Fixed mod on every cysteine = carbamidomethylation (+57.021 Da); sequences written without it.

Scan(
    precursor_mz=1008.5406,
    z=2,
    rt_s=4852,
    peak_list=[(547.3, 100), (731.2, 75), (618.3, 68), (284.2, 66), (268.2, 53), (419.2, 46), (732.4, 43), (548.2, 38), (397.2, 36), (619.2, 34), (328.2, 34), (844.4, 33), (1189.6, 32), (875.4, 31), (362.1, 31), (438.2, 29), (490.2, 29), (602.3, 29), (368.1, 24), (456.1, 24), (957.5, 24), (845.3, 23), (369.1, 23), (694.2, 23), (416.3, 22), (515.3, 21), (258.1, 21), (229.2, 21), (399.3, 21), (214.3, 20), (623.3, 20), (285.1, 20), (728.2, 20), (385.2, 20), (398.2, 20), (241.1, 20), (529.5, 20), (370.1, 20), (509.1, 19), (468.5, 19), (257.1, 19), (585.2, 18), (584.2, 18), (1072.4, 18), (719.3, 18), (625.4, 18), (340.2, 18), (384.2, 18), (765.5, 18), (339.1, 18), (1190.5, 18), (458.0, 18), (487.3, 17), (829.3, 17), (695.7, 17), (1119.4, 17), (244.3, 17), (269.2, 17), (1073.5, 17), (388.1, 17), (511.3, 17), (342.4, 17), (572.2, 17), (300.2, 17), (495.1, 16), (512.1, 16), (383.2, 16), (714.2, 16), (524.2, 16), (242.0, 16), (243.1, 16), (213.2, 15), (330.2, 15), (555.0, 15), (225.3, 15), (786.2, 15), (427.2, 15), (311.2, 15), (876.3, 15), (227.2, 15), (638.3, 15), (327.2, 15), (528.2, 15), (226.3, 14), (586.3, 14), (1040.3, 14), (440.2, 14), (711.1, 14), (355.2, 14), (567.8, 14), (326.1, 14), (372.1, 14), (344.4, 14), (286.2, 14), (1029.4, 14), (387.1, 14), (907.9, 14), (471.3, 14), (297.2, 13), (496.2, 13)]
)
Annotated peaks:
b3 284.2
b4 397.2
y4 416.3
y5 487.3
y10++ 529.5
y6 602.3
y8 829.3
a8 844.4
ID: IAVIVNDM(+15.99)SEVNIDAGLVK (90%)
Calculated monoisotopic mass: 2015.0609 Da
Precursor error: +2.9 ppm
Backbone bonds with an ion: 7 of 18
Protein: Zinc chaperone YciC (yciC, P94400)
Protein's organism: Bacillus subtilis
Observed mass: 2015.067 Da
Residues whose order the peaks leave open: I1-V3, V5-S9, E10-V11, N12-I13, G16-K19

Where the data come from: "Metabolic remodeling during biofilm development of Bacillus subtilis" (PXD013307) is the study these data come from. The biological material was derived from Bacillus subtilis subsp. subtilis NCIB 3610 = ATCC 6051 = DSM 10. Experimental condition: strain: NCIB 3610; material: pellicle biofilm cells; time: 32 h. Digestion enzyme: trypsin. Note that fragmentation was by HCD. Fragment masses are of low resolution, good to about 0.5 m/z.